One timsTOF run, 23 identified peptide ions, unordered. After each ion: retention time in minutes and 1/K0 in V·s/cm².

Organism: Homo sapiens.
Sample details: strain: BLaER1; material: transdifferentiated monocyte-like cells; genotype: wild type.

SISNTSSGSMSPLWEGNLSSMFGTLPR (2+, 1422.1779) RT 89.6 min; 1/K0 = 1.384
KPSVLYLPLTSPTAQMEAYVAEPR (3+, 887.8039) RT 81.6 min; 1/K0 = 0.964
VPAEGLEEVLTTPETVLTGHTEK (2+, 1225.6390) RT 83.6 min; 1/K0 = 1.346
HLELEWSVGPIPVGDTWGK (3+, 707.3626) RT 83.5 min; 1/K0 = 0.848
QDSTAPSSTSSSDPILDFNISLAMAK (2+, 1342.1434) RT 87.3 min; 1/K0 = 1.383
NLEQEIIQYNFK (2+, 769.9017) RT 74.7 min; 1/K0 = 1.016
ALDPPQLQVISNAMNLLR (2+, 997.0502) RT 92.8 min; 1/K0 = 1.175
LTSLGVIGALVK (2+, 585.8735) RT 78.4 min; 1/K0 = 0.913
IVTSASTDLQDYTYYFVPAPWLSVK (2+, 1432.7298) RT 92.3 min; 1/K0 = 1.396
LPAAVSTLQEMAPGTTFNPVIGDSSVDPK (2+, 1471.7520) RT 85.1 min; 1/K0 = 1.413
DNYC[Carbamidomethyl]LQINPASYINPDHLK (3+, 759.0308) RT 76.1 min; 1/K0 = 0.906
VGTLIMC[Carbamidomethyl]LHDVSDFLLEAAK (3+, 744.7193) RT 93.4 min; 1/K0 = 0.913
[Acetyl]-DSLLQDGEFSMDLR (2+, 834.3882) RT 83.3 min; 1/K0 = 1.073
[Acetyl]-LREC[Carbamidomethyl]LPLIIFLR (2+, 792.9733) RT 90.3 min; 1/K0 = 1.055
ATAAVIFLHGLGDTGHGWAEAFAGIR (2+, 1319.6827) RT 86.7 min; 1/K0 = 1.432
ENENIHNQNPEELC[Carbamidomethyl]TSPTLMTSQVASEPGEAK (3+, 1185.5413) RT 56.9 min; 1/K0 = 1.071
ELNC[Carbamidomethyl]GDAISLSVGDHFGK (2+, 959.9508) RT 61.2 min; 1/K0 = 1.188
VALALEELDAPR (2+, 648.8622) RT 65.8 min; 1/K0 = 0.971
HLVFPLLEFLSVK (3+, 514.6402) RT 92.2 min; 1/K0 = 0.818
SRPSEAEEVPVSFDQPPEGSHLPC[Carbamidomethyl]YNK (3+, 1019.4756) RT 55.4 min; 1/K0 = 0.987
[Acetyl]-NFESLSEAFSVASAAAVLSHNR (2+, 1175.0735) RT 91.0 min; 1/K0 = 1.443
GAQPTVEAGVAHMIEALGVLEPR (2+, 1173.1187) RT 91.3 min; 1/K0 = 1.366
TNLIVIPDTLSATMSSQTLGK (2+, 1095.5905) RT 84.7 min; 1/K0 = 1.241